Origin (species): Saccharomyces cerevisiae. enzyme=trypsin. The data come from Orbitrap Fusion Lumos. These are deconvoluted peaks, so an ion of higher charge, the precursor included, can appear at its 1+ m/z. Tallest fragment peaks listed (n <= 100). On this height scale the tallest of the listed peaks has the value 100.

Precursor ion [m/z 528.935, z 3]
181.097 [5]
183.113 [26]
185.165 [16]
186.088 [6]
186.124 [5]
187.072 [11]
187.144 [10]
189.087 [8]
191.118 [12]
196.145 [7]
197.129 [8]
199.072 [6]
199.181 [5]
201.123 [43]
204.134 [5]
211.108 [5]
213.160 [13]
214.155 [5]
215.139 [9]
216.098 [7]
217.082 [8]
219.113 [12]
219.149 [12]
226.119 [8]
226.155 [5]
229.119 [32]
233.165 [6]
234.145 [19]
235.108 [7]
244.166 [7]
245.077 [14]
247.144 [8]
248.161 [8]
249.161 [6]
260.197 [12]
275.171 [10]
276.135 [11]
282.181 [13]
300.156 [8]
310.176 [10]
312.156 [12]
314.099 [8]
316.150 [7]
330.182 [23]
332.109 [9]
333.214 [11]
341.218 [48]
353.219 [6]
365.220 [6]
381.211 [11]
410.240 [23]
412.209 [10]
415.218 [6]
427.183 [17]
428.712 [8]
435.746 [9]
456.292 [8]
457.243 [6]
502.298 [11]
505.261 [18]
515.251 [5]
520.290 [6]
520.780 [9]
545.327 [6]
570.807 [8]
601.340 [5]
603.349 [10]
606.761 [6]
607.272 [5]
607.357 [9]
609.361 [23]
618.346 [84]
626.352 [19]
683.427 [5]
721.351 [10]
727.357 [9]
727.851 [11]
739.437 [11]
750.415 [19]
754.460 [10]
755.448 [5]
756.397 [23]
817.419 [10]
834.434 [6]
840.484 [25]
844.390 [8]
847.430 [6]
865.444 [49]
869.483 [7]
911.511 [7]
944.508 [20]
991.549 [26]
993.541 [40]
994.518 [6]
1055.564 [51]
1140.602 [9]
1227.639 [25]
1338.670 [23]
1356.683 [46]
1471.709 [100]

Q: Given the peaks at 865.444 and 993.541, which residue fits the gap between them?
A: With a residue mass of 128.095, lysine (K) matches the gap of 128.097.

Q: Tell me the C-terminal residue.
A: Lysine, symbol K.

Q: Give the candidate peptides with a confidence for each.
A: LDESFKDFTNQIK
Assignment confidence: 99%

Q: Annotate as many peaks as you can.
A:
- 1471.709: y(12)
- 865.444: y(7)
- 1356.683: y(11)
- 201.123: a(2)
- 993.541: y(8)
- 229.119: b(2)
- 1227.639: y(10)
- 1338.670: y(11)-H2O
- 750.415: y(6)
- 427.183: b(4)-H2O
- 260.197: y(2)
- 727.851: y(12)-NH3 2+
- 502.298: y(4)
- 603.349: y(5)
- 727.357: y(12)-H2O 2+
- 332.109: DES internal
- 1140.602: y(9)
- 314.099: DES-H2O internal
- 570.807: y(9) 2+
- 847.430: y(7)-H2O
- 457.243: TNQI internal
- 211.108: b(2)-H2O

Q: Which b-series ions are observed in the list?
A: b2.

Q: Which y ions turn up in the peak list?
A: y2, y4, y5, y6, y7, y8, y9, y10, y11 and y12.

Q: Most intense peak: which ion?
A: At m/z 1471.709: y(12), corresponding to the last 12 residues (DESFKDFTNQIK), charge 1+.